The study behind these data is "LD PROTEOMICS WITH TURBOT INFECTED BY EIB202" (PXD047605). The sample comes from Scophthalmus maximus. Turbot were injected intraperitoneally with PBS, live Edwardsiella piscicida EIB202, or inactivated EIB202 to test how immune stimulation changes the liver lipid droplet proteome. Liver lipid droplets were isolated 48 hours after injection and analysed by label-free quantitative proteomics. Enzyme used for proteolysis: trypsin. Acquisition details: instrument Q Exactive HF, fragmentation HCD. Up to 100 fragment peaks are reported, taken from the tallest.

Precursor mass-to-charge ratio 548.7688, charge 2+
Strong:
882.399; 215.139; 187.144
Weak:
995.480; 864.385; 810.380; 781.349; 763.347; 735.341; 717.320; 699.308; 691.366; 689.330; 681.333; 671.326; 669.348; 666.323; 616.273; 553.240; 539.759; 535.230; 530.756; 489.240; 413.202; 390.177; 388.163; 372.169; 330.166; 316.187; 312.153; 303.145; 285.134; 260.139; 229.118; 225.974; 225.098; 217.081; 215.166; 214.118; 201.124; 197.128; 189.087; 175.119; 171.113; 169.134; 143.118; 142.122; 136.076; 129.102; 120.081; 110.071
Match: TLTDLYSHF
Chance of being right: 0.99
Modified residues: none; Molecular formula: C51H73N11O16; Calculated mass: 1095.5237 Da; Intensity explained: 86%; Bond coverage: 7 of 8; Observed mass: 1095.523 Da; Peptide ends: one end was not made by the enzyme; Order not fixed by the main ion series: H8-F9
Peak labels:
m/z 303.145: y2
m/z 390.177: y3
m/z 553.240: y4
m/z 666.323: y5
m/z 781.349: y6
m/z 882.399: y7
m/z 995.480: y8
m/z 215.139: b2
m/z 316.187: b3
m/z 285.134: y2-H2O
m/z 372.169: y3-H2O
m/z 535.230: y4-H2O
m/z 763.347: y6-H2O
m/z 864.385: y7-H2O
m/z 489.240: y8-H2O++
m/z 197.128: b2-H2O
m/z 413.202: b4-H2O
m/z 187.144: a2
m/z 539.759: precursor-H2O++
m/z 189.087: internal TD-CO
m/z 201.124: internal DL-CO
m/z 217.081: internal TD
m/z 225.098: internal SH
m/z 229.118: internal DL
m/z 312.153: internal LTD-H2O
m/z 330.166: internal LTD
m/z 388.163: internal YSH
m/z 110.071: immonium H
m/z 120.081: immonium F
m/z 136.076: immonium Y